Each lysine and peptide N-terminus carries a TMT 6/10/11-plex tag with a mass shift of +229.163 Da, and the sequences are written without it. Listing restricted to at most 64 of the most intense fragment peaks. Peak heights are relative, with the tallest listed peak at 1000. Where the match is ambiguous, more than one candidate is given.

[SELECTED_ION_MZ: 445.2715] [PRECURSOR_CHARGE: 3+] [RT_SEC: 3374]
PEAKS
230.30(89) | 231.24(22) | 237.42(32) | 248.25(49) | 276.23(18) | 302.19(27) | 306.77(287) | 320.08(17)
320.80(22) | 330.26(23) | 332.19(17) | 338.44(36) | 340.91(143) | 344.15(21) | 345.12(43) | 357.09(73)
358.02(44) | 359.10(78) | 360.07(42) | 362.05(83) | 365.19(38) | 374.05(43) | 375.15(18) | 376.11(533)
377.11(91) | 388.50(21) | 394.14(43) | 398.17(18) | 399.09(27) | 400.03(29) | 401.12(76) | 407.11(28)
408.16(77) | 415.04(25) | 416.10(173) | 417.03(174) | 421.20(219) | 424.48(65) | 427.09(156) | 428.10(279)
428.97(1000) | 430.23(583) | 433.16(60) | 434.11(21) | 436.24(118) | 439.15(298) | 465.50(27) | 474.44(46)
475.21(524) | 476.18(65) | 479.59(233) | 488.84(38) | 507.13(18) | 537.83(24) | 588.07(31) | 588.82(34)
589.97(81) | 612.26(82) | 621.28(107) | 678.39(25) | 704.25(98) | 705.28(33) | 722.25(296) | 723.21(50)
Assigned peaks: 376.11 = y1; 475.21 = y2; 612.26 = y3; 306.77 = y3^2+; 357.09 = y4^2+; 621.28 = b3; 722.25 = b4; 362.05 = b4^2+; 430.23 = b5^2+; 359.10 = y1-NH3; 704.25 = b4-H2O; 421.20 = b5-H2O^2+; 479.59 = b6^2+ or y6^2+; 439.15 = parent-H2O^3+; 476.18 = y2 isotope; 705.28 = b4-H2O isotope; 723.21 = b4 isotope
Call: FPFTHVK 99%
Modified residues: only the fixed ones | Calculated mass: 1332.7960 Da | Mass error: -2.5 ppm | Explained intensity: 51% | Protein match: Crk-like protein (CRKL, P46109) | Specificity: one end was not made by the enzyme

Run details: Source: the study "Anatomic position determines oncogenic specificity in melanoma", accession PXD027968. Organism of origin: Homo sapiens. Experimental condition: strain: WM3918; material: melanoma cells; genotype: CRKL overexpression; extract: anti-V5 immunoprecipitation; multiplexed groups: V5-tagged CRKL bait (6 replicates) and untagged CRKL control (5 replicates). Proteolysis: trypsin. Instrument: Orbitrap Fusion Lumos, CID. Fragment masses are of low resolution, good to about 0.5 m/z.